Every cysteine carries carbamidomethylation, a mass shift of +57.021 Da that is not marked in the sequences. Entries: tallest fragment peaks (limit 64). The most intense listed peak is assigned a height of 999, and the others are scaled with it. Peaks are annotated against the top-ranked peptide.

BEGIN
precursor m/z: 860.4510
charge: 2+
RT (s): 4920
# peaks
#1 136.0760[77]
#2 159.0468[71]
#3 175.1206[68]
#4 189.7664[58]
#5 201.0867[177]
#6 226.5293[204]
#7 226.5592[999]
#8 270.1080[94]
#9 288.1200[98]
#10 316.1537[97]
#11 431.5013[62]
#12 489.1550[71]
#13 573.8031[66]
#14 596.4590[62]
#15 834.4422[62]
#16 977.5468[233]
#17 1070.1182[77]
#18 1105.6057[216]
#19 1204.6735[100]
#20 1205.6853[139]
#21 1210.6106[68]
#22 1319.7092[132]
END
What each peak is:
175.1206	y1+
977.5468	y8+
1105.6057	y9+
1204.6735	y10+
1319.7092	y11+
201.0867	b2+
288.1200	b3+
270.1080	b3-H2O+
316.1537	internal SLD
1205.6853	y10+ iso1
Rank 1: AESLDVQFELLQTAR (99%)
Elemental formula: C75H122N20O26 | Calculated mass: 1718.8839 Da | Error: +2.1 ppm | Matched intensity: 42% | Bonds covered: 7 of 14 | Precursor neutral mass: 1718.887 Da | Residues whose order the peaks leave open: A1-E2, F8-A14

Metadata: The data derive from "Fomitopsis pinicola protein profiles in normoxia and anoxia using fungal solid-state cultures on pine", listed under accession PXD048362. Biological source: Fomitopsis pinicola. Digest: trypsin. Acquisition instrument: Orbitrap Exploris 480.